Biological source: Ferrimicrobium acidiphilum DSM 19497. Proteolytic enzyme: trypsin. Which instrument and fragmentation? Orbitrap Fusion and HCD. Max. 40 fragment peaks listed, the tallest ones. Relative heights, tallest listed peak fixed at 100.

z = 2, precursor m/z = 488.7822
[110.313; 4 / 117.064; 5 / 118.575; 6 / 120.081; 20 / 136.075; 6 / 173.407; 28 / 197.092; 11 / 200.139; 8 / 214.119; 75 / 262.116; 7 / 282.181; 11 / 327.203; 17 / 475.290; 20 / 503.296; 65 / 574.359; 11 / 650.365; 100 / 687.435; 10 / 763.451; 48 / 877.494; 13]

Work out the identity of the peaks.
- 120.081: immonium F
- 197.092: b2-NH3
- 214.119: b2
- 327.203: b3
- 503.296: y5
- 650.365: y6
- 763.451: y7
- 877.494: y8

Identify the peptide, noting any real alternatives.
* VNIFGGITR 99%

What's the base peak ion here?
m/z 650.365 is labelled y6, which refers to the last 6 residues (FGGITR), charge 1+.

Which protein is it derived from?
Succinate--CoA ligase [ADP-forming] subunit beta (sucC, A0A0D8FTE7), residues 308 to 316.

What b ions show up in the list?
b2 and b3.

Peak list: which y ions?
y5, y6, y7 and y8.